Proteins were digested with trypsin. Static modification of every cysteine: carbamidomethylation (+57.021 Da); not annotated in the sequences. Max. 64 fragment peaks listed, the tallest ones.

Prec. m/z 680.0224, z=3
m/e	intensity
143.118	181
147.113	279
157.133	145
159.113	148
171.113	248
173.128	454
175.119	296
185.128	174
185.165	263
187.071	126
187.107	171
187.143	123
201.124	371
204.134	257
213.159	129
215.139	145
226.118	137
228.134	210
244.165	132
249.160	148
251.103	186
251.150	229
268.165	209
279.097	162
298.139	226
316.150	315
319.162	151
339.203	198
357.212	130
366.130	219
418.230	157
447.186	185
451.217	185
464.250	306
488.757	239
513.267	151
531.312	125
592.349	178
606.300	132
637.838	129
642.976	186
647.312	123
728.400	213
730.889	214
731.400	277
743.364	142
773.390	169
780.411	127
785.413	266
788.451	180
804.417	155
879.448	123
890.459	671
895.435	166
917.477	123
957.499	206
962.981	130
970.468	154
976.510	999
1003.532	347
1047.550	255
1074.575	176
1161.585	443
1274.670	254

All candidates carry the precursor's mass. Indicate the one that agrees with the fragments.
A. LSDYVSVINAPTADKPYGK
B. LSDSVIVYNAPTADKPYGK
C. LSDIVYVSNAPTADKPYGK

LSDYVSVINAPTADKPYGK, option A.

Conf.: firm, 99%
Peak labels:
y1	147.11
a2	173.13
y2-NH3	187.11
b2	201.12
y2	204.13
b3-H2O	298.14
b3	316.15
int(SDY)	366.13
y4	464.25
y9²⁺	488.76
int(PTADK)	513.27
y5	592.35
y12²⁺	637.84
y14²⁺	730.89
y8	879.45
y18²⁺	962.98
y9	976.51
y10	1047.55
y11	1161.59
y12	1274.67